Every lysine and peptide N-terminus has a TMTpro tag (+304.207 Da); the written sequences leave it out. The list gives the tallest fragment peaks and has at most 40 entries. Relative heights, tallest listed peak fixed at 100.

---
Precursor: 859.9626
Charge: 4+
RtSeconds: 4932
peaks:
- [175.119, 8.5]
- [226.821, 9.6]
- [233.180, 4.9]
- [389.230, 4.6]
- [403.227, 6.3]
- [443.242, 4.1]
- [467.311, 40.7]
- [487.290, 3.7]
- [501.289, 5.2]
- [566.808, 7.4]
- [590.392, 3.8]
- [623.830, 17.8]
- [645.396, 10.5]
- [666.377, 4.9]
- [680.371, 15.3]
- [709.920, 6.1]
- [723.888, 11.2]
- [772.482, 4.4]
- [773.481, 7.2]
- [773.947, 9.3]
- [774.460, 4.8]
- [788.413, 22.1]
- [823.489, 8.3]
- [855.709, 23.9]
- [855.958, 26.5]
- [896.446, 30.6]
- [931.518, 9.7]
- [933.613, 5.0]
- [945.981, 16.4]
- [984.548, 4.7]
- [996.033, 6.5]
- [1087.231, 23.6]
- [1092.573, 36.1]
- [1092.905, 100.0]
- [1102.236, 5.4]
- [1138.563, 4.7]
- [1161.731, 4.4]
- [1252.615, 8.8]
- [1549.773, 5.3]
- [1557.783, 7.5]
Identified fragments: {"y1": 175.119, "y5": 933.613, "y5^2": 467.311, "y7": 1161.731, "y8^2": 645.396, "y9^2": 709.920, "y10^2": 773.947, "y13^2": 931.518, "y14^2": 996.033, "b4^2": 403.227, "b6^2": 501.289, "b7^2": 566.808, "b8^2": 623.830, "b9^2": 680.371, "b10^2": 723.888, "b11^2": 788.413, "b13^2": 896.446, "b14^2": 945.981, "b17^2": 1138.563, "b19^2": 1252.615, "y2-NH3": 590.392, "b5-NH3^2": 443.242, "b6-NH3": 984.548, "parent-NH3^4": 855.709, "parent-NH3^4 M+1": 855.958}
Candidate: TNREPVMNLSESEVQEQLDNLVKR (confident)
Formula: C133[13C]14H248N38[15N]4O49S | Monoisotopic mass: 3435.8277 Da | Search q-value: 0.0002

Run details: Proteolysis: trypsin. Mass spectrometer: Orbitrap Fusion Lumos.